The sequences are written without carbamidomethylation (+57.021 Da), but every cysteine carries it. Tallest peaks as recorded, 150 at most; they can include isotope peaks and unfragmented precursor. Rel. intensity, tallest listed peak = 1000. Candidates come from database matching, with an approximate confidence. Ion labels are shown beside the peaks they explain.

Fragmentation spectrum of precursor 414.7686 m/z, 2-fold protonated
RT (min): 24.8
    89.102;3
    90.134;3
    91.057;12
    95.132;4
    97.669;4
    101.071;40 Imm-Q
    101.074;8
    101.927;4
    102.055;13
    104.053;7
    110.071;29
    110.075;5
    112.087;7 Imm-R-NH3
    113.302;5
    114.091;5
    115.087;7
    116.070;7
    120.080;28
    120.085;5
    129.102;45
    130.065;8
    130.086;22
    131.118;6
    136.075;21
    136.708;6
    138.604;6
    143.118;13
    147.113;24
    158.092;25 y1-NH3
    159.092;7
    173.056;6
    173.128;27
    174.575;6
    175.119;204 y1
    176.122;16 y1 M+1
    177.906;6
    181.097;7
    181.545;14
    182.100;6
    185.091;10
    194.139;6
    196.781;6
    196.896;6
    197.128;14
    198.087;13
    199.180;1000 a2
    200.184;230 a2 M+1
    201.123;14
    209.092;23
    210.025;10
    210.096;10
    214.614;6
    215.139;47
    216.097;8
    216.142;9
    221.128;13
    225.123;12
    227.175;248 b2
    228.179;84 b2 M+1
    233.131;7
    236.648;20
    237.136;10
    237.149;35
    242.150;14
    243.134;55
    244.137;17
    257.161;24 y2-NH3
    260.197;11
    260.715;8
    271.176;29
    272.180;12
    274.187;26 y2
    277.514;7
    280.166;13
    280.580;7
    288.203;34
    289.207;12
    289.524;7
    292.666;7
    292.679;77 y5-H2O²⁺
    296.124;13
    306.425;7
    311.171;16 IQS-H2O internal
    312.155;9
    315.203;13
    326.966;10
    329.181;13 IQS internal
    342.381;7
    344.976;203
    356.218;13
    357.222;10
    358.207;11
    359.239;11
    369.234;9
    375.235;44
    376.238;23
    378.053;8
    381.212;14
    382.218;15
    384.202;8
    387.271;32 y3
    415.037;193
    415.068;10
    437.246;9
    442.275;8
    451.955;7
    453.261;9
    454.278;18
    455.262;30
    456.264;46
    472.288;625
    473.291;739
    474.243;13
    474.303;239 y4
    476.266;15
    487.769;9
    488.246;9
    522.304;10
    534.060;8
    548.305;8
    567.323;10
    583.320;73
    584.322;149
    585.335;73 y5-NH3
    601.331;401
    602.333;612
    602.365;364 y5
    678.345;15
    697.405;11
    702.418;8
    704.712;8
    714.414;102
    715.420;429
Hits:
1) LIQSIVR (0.95)
Modifications: none; Elemental formula: C37H69N11O10; Error: -0.3 ppm; Backbone bonds with an ion: 5 of 6; From protein: Paired amphipathic helix protein Sin3a (SIN3A, Q96ST3); Residues: 1000-1006; Organism: Homo sapiens; Order not fixed by the main ion series: none

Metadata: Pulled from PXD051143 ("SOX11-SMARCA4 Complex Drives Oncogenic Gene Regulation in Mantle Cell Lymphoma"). The sample analysed here came from Homo sapiens. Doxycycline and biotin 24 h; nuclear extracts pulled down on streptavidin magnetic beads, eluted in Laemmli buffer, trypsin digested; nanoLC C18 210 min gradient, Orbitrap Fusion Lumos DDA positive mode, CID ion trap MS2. Sample details: strain: JVM2; material: nuclear protein extract; genotype: BioID2-SOX11 fusion; treatment: doxycycline 0.1 ug/mL and biotin 50 uM; time: 24 h; extract: streptavidin pull-down of biotinylated proteins. The peptides come from proteins digested with trypsin. Fragmentation: HCD; instrument: Orbitrap Fusion Lumos.